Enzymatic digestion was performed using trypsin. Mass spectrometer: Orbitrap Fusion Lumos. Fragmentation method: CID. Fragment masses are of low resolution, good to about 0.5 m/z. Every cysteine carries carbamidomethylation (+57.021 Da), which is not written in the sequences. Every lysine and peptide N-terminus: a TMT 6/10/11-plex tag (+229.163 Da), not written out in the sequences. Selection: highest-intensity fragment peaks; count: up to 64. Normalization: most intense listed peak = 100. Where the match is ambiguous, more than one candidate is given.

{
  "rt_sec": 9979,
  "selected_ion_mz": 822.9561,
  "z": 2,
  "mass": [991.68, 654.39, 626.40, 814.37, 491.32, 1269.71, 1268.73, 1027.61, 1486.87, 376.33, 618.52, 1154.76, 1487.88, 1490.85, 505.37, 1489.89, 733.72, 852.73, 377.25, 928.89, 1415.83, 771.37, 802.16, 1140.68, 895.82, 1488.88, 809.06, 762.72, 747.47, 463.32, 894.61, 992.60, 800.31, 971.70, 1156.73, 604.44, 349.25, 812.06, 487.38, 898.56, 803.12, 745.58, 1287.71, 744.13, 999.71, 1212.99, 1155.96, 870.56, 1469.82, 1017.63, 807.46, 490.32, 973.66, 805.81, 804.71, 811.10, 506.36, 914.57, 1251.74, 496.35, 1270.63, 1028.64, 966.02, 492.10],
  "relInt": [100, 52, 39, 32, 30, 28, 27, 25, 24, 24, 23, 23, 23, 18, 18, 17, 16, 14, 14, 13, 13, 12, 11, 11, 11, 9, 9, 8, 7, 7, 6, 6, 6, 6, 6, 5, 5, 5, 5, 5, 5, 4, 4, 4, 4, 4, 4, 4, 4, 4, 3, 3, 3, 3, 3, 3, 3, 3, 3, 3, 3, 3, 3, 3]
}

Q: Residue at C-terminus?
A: Lysine [K].

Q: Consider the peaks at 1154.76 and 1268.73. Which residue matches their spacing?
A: Here the gap is 113.97, a match for asparagine (N) with its residue mass of 114.04.

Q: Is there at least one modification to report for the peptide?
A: Negative.

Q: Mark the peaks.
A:
  376.33 y1
  505.37 y2
  618.52 y3
  747.47 y4
  894.61 y5
  991.68 y6
  496.35 y6++
  1154.76 y7
  1268.73 y8
  377.25 b1
  491.32 b2
  654.39 b3
  898.56 b5
  1027.61 b6
  1140.68 b7
  1269.71 b8
  973.66 y6-H2O
  349.25 a1
  463.32 a2
  626.40 a3
  870.56 a5
  814.37 precursor-H2O++
  506.36 y2 iso1
  992.60 y6 iso1
  1028.64 b6 iso1
  1270.63 b8 iso1

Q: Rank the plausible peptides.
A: FNYPFELEK (prob. 99%)

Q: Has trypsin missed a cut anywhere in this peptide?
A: No.

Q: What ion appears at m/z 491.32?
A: The peak at m/z 491.32 is assigned to b2, which represents the first 2 residues (FN), charge 1+.

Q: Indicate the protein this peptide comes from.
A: tRNA (cytosine(34)-C(5))-methyltransferase, mitochondrial (NSUN3, Q9H649), residues 59 to 67.

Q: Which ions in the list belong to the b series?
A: b1, b2, b3, b5, b6, b7 and b8.